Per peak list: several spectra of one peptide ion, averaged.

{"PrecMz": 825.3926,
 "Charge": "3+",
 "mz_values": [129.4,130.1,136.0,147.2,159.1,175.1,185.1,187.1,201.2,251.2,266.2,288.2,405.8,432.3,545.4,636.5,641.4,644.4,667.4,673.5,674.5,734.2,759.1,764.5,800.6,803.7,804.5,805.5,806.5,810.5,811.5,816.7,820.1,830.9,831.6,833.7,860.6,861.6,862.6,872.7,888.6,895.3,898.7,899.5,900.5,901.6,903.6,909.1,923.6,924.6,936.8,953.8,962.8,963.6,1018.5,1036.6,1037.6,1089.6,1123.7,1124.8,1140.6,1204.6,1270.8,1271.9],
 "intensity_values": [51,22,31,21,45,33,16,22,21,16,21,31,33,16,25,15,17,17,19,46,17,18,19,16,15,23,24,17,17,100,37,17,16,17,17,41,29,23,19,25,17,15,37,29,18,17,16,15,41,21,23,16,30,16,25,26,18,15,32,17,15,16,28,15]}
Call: KMDYM[+15.9949]FDAWFSLIHQLQER
Posterior probability: 0.65
Also possible: KM[+15.9949]DYMFDAWFSLIHQLQER (0.35)
These differ only in where the modification sits.
Peaks accounted for (best match):
  136.0 Imm-Y
  159.1 Imm-W
  175.1 y1
  405.8 y6^2
  432.3 y3
  545.4 y4
  667.4 b10-18^2 or b5-18
  673.5 y5
  674.5 y5 13C
  764.5 y12^2
  810.5 y6
  811.5 y6 13C
  923.6 y7
  924.6 y7 13C
  1018.5 b8
  1036.6 y8
  1037.6 y8 13C
  1123.7 y9
  1124.8 y9 13C
  1204.6 b9
  1270.8 y10
  1271.9 y10 13C

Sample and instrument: Origin (species): Zea mays. For these spectra the fragmentation method was HCD. Low-resolution MS/MS; allow 0.5 m/z on fragment masses.